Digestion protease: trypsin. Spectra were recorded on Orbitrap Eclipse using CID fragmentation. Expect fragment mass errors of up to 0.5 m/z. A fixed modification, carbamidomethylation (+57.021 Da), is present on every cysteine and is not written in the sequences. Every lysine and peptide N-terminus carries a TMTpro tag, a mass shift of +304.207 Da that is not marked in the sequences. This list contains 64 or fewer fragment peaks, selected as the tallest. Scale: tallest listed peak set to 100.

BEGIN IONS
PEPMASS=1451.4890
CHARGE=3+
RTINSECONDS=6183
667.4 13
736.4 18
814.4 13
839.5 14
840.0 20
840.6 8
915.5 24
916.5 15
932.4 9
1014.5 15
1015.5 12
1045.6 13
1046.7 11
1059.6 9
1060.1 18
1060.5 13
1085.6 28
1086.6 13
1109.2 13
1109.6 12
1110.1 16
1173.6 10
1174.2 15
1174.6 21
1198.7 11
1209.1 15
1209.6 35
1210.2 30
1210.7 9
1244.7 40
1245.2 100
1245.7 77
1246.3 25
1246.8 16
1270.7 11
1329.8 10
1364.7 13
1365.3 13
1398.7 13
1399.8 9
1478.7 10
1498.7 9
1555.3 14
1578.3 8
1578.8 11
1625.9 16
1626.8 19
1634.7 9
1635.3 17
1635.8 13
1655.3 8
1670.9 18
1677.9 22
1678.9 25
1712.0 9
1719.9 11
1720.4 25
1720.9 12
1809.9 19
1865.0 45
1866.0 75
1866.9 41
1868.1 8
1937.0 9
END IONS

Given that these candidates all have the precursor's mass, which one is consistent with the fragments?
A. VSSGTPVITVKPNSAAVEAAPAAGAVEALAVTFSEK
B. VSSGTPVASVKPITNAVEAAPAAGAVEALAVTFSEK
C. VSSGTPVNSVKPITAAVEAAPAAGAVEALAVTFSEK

Answer: A

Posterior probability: 0.99
Explained peaks:
667.4  y3
736.4  b5
814.4  y4
839.5  b11++
915.5  y5
916.5  y5 isotope
932.4  b7
1014.5  y6
1015.5  y6 isotope
1045.6  b8
1046.7  b8 isotope
1059.6  b16++ or y19-H2O++
1085.6  y7
1086.6  y7 isotope
1109.2  b17++ or y20-H2O++
1173.6  b18++
1198.7  y8
1209.6  b19++
1245.2  b20++
1245.7  b10
1364.7  b23++
1398.7  y10
1399.8  y10 isotope
1578.3  b28++
1625.9  y13
1626.8  y13 isotope
1677.9  b11
1865.0  y16